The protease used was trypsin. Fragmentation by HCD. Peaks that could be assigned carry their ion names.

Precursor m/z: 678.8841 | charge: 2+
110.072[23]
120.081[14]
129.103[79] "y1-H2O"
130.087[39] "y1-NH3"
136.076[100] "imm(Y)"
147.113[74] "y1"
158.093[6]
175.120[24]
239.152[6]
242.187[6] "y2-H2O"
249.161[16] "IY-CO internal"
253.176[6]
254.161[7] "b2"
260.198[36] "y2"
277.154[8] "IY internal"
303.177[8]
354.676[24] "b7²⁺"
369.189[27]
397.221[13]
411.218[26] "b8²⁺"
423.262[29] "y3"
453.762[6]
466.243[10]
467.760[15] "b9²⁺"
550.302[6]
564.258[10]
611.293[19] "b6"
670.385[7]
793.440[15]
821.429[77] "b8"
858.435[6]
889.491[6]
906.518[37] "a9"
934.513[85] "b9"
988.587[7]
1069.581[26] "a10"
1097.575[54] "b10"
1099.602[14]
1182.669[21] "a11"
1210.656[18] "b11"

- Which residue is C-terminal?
  K, lysine.

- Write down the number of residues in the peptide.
  The peptide is 12 residues long.

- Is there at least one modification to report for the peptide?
  None to report.

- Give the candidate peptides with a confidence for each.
  RPNGEGPLIYLK, high, 99%

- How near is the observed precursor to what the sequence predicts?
  The computed m/z is 678.8853; the error is therefore -1.8 ppm.

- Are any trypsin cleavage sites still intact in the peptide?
  There are none.

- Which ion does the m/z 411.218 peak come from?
  m/z 411.218, ion b8²⁺, the first 8 residues (RPNGEGPL), charge 2+.